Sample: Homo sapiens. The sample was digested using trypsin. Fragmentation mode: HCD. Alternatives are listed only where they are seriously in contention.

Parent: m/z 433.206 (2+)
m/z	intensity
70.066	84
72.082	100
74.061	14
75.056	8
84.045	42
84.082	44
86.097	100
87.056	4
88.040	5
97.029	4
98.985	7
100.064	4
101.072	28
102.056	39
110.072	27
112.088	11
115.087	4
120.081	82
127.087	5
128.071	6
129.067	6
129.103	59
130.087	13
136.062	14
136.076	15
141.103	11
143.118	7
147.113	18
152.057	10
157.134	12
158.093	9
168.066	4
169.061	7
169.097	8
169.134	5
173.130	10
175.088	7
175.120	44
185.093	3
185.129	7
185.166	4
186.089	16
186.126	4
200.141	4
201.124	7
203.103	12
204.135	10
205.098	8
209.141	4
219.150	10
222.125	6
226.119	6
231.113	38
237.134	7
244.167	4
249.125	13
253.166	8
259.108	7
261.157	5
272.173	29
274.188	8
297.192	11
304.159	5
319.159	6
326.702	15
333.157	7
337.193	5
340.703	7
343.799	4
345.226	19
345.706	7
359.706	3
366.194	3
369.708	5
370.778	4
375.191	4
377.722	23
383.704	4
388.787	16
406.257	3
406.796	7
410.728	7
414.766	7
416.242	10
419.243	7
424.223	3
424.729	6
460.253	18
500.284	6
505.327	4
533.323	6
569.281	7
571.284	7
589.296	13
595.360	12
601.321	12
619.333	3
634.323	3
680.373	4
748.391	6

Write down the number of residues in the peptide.
It contains 7 residues.

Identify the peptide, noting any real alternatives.
EFEDAVR, probability 0.98

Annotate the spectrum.
72.082 V immonium
84.045 E-H2O immonium
88.040 D immonium
102.056 a1+
112.088 R-NH3 immonium
120.081 F immonium
158.093 y1-NH3+
175.120 y1+
249.125 a2+
259.108 b2-H2O+
274.188 y2+
345.226 y3+
460.253 y4+
571.284 y5-H2O+
589.296 y5+